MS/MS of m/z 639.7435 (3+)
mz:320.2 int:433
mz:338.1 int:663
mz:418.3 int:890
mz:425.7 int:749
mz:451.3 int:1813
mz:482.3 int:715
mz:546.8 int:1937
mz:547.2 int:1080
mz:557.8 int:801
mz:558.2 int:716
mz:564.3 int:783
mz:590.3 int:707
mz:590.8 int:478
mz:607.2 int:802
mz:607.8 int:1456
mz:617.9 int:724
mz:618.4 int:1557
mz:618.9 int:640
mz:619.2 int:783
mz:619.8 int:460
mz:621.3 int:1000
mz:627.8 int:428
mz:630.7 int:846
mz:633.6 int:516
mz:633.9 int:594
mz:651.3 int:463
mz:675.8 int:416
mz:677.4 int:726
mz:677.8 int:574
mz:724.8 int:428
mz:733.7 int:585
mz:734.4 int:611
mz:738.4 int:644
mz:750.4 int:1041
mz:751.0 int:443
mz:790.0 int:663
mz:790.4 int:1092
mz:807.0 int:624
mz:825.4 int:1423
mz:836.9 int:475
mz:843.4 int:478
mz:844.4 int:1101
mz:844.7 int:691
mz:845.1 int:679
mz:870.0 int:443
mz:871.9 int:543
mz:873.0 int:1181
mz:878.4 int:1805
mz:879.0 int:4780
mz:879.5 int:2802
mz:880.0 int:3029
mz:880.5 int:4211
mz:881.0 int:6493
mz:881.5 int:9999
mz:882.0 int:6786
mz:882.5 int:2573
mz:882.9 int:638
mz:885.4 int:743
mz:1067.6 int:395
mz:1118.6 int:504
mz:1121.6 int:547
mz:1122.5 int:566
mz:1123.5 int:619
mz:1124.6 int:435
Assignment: [TMTpro]-LK[TMTpro]LESSSLK[TMTpro]
Confidence: 90%
Other contenders: none
Mods: a TMTpro tag on the N-terminus, a TMTpro tag on K2 and a TMTpro tag on K9 | Error: -2.2 ppm | Intensity explained: 12% | Bonds covered: 7 of 8 | Source protein: Telomere-associated protein RIF1 (RIF1, Q5UIP0) | Location: 1026-1034 | Species: Homo sapiens | Observed mass: 1916.209 Da | Stretches of unproven order: L3-E4
Ion assignments: b(4) 2+ = 546.8, y(1) = 451.3, y(5) = 825.4, y(8) 2+ = 750.4, b(1) = 418.3, y(2) = 564.3, b(7) 2+ = 677.4, y(4) = 738.4, y(3) = 651.3, y(7) = 1067.6

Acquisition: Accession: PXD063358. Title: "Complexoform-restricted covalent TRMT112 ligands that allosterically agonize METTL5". Organism(s): Homo sapiens. Sample conditions: strain: Ramos; material: cells; extract: streptavidin enrichment of probe-labelled proteins (protein-directed ABPP); method: TMT multiplex, MS3, Orbitrap; multiplexed conditions: DMSO or competitors FWG-1A, FWG-1B, FWG-2A, FWG-2B (50 µM, 3 h) followed by alkyne probes FWG-3A, FWG-3B, FWG-4A, FWG-4B (10 µM, 1 h); fraction: 10. Proteolysis was carried out with trypsin. For these spectra the fragmentation method was CID. Fragments were measured at unit resolution, so match them within 0.5 m/z.